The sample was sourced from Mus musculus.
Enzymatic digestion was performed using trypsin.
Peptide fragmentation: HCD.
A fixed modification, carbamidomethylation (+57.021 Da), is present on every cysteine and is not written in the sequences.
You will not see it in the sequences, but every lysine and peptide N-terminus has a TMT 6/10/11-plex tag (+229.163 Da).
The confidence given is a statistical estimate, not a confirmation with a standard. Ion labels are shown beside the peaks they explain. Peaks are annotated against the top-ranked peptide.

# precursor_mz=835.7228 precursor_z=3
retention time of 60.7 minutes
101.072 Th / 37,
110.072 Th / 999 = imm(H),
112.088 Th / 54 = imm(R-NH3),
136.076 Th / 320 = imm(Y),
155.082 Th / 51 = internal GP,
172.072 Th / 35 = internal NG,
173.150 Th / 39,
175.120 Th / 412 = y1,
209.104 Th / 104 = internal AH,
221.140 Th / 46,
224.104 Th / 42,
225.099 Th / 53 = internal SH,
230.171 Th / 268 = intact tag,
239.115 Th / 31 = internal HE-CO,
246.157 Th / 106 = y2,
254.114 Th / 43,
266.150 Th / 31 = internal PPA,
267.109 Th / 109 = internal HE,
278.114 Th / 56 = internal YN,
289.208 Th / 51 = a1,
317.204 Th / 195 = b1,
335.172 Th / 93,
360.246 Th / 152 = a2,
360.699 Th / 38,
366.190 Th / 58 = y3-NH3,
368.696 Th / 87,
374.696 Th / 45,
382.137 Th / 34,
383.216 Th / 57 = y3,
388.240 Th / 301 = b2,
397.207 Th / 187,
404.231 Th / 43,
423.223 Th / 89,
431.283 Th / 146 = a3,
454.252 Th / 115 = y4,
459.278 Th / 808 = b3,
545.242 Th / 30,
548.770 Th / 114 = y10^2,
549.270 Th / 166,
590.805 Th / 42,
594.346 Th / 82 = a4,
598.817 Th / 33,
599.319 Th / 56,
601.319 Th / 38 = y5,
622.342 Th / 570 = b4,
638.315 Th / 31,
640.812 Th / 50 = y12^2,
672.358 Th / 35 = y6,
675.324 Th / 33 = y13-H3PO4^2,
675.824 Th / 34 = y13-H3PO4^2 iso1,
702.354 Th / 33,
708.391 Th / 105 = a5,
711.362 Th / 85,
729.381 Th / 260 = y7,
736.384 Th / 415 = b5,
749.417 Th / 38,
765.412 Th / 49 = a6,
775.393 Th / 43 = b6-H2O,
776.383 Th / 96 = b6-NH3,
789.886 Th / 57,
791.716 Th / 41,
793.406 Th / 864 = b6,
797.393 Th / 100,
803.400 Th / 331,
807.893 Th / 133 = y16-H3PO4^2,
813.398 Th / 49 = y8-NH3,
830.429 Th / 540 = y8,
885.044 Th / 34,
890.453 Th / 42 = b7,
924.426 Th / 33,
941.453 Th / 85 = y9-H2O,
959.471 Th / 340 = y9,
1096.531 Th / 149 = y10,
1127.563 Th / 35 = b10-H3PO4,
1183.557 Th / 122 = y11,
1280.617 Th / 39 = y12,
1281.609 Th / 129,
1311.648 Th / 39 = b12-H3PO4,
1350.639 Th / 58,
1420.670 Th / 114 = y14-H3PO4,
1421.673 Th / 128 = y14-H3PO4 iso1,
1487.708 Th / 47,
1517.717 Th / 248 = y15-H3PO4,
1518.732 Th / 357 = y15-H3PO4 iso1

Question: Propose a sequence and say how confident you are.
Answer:
1. SAAYNGPPAS[Phospho]PSHETGAFAHAR: 99%